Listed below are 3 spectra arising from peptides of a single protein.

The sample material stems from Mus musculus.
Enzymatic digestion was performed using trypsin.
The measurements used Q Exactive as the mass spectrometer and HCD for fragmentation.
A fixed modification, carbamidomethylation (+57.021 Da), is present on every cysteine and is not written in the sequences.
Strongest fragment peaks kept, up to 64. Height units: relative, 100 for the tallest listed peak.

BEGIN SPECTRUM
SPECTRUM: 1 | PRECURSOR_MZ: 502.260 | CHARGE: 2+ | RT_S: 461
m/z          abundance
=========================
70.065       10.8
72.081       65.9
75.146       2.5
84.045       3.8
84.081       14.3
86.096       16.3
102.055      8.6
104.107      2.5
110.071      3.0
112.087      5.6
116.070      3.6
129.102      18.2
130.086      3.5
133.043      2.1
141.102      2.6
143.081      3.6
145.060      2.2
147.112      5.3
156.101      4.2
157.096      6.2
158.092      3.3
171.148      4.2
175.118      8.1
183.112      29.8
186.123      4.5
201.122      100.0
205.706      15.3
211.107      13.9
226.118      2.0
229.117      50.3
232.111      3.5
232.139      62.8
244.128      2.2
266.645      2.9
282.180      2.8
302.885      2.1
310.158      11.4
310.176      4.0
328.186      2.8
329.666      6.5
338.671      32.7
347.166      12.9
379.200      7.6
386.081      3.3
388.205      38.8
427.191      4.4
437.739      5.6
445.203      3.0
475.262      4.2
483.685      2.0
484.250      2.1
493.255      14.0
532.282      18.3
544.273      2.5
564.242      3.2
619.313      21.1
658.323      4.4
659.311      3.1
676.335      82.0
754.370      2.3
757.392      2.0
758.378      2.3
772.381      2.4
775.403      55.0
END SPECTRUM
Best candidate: EVVGSGKDGR 99%
Matched peaks: 72.08 Imm-V; 84.05 Imm-E-H2O; 84.08 Imm-K-NH3; 102.06 a1; 112.09 Imm-R-NH3; 129.10 internal-VG-CO; 145.06 internal-GS; 157.10 internal-VG; 158.09 y1-NH3; 175.12 y1; 186.12 internal-GK; 201.12 a2; 211.11 b2-H2O; 229.12 b2; 232.14 y2; 244.13 internal-KD; 266.65 y5++; 310.16 y6++; 310.18 b3-H2O; 328.19 b3; 329.67 y7-H2O++; 338.67 y7++; 347.17 y3; 379.20 y8-H2O++; 388.21 y8++; 437.74 y9++; 475.26 y4; 493.26 prec-H2O++; 532.28 y5; 619.31 y6; 658.32 y7-H2O; 659.31 y7-NH3; 676.34 y7; 754.37 b8-H2O; 757.39 y8-H2O; 758.38 y8-NH3; 772.38 b8; 775.40 y8

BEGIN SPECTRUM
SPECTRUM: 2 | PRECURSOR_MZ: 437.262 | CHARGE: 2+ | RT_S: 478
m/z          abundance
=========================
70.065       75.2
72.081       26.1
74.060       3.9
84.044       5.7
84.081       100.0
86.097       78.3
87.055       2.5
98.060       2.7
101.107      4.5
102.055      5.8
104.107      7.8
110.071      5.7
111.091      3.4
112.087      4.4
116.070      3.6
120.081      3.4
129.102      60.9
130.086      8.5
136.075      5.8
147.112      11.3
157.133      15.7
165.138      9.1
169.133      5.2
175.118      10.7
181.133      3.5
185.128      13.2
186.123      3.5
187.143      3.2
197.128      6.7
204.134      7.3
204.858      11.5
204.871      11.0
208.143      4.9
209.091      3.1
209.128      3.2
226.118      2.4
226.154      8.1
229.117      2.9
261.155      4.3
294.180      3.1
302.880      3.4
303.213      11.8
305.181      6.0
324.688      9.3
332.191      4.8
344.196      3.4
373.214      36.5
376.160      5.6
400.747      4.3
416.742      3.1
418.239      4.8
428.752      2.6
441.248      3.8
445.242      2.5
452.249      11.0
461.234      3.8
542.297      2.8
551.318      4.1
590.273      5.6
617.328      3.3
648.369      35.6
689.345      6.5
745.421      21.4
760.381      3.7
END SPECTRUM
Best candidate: KPPVFTGK 99%
Matched peaks: 70.07 Imm-P; 72.08 Imm-V; 74.06 Imm-T; 84.08 Imm-K-NH3; 101.11 a1; 120.08 Imm-F; 129.10 y1-H2O; 130.09 y1-NH3; 147.11 y1; 186.12 y2-H2O; 204.13 y2; 208.14 b2-H2O; 209.13 b2-NH3; 226.15 b2; 294.18 internal-PPV; 305.18 y3; 324.69 y6++; 344.20 internal-PVF; 373.21 y7++; 428.75 prec-NH3++; 441.25 internal-PPVF; 445.24 internal-PVFT; 452.25 y4; 542.30 internal-PPVFT; 551.32 y5; 648.37 y6; 745.42 y7

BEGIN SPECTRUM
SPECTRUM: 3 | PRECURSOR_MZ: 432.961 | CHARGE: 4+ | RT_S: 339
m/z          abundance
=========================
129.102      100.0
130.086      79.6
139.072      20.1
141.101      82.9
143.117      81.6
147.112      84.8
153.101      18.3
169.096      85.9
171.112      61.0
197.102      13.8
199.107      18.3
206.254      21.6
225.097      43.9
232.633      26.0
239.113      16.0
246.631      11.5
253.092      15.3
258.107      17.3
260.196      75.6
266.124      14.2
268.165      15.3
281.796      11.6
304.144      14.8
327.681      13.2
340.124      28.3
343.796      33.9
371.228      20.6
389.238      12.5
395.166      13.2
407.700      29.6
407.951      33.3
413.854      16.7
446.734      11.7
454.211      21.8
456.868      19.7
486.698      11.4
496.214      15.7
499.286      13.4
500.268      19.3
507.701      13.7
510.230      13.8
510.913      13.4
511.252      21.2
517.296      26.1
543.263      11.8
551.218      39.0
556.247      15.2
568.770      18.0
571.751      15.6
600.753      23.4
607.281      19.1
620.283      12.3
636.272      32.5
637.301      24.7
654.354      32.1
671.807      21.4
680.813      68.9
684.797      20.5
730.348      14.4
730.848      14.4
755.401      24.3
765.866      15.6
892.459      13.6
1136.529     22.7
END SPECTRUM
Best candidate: TPAVSHDEHTHQEIK 99%
Matched peaks: 129.10 y1-H2O; 130.09 y1-NH3; 141.10 internal-PA-CO; 147.11 y1; 169.10 internal-PA; 171.11 a2; 197.10 internal-SH-CO; 199.11 b2; 225.10 internal-SH; 239.11 internal-HT; 253.09 internal-HD; 258.11 internal-QE; 260.20 y2; 266.12 internal-HQ; 268.17 internal-PAV; 327.68 y5++; 340.12 internal-SHD; 371.23 y3-H2O; 389.24 y3; 395.17 internal-HQE; 407.70 y14++++; 407.95 y14++++ M+1; 446.73 y7++; 454.21 y11+++; 496.21 internal-THQE; 499.29 y4-H2O; 500.27 y4-NH3; 510.91 y13+++; 511.25 y8++; 517.30 y4; 543.26 y14+++; 568.77 y9++; 607.28 internal-PAVSHD; 637.30 y10++; 654.35 y5; 671.81 y11-H2O++; 680.81 y11++; 730.35 y12++; 730.85 y12++ M+1; 755.40 y6; 765.87 y13++; 892.46 y7; 1136.53 y9

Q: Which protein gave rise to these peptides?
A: Lipoamide acyltransferase component of branched-chain alpha-keto acid dehydrogenase complex, mitochondrial (Dbt, P53395).

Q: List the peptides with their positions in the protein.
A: TPAVSHDEHTHQEIK (153-167), EVVGSGKDGR (190-199), KPPVFTGK (243-250).

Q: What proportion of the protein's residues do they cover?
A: 33 of 482 residues, which is 7%.